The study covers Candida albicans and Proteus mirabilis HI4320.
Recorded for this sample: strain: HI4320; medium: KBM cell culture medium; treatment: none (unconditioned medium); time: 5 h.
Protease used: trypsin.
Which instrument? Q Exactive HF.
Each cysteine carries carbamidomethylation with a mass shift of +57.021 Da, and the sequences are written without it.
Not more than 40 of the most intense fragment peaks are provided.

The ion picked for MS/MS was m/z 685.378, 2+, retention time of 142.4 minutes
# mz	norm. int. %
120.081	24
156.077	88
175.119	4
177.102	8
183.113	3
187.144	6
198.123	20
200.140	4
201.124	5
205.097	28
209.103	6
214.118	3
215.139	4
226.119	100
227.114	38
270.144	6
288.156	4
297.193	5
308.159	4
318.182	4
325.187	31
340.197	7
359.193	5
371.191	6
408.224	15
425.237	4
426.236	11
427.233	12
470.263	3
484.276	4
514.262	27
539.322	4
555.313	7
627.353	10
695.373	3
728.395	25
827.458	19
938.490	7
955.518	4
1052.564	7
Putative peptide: FGLPQVTISSLAH - 0.99
Modified residues: none
Formula: C63H100N16O18
Monoisotopic mass: 1368.7402 Da
Intensity explained: 89%
Bonds covered: 11 of 12
Observed mass: 1368.741 Da
Peptide ends: one end was not made by the enzyme
Residues whose order the peaks leave open: F1-G2
Matched peaks: [(156.08, "y1"), (227.11, "y2"), (340.20, "y3"), (427.23, "y4"), (514.26, "y5"), (627.35, "y6"), (728.40, "y7"), (827.46, "y8"), (955.52, "y9"), (1052.56, "y10"), (205.10, "b2"), (318.18, "b3"), (209.10, "y2-H2O"), (938.49, "y9-NH3"), (177.10, "a2"), (183.11, "VT-H2O internal"), (187.14, "TI-CO internal"), (198.12, "PQ-CO internal"), (201.12, "VT internal"), (215.14, "TI internal"), (226.12, "PQ internal"), (270.14, "ISS-H2O internal"), (288.16, "ISS internal"), (325.19, "PQV internal"), (359.19, "SSLA internal"), (426.24, "PQVT internal"), (539.32, "PQVTI internal"), (120.08, "immonium F")]